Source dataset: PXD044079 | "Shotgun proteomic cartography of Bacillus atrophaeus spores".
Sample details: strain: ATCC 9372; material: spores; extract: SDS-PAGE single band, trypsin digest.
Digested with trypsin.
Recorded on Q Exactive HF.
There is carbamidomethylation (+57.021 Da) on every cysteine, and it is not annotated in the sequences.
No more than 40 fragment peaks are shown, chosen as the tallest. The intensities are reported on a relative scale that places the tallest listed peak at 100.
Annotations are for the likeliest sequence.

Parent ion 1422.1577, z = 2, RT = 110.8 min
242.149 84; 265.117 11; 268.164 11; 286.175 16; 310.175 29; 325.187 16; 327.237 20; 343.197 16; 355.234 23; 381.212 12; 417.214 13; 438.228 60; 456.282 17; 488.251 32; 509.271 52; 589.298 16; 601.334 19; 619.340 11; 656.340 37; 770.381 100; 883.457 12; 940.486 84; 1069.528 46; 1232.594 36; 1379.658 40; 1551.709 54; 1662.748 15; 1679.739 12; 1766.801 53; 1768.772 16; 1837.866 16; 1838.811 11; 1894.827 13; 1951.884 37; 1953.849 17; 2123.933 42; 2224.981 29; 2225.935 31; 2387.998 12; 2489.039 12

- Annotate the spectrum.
  310.175: y2, 381.212: y3, 438.228: y4, 509.271: y5, 656.340: y6, 770.381: y7, 883.457: y8, 940.486: y9, 1069.528: y10, 1232.594: y11, 1379.658: y12, 1551.709: y14, 1766.801: y16, 1951.884: y19, 2123.933: y21, 2224.981: y22, 242.149: b3, 355.234: b4, 456.282: b5, 619.340: b6, 1662.748: y15-NH3, 601.334: b6-H2O, 327.237: a4, 265.117: int(TY), 268.164: int(AIT-H2O), 286.175: int(AIT)

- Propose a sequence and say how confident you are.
  - AVAITYTGDGGASQGDFYEGINFAGAYK (99%)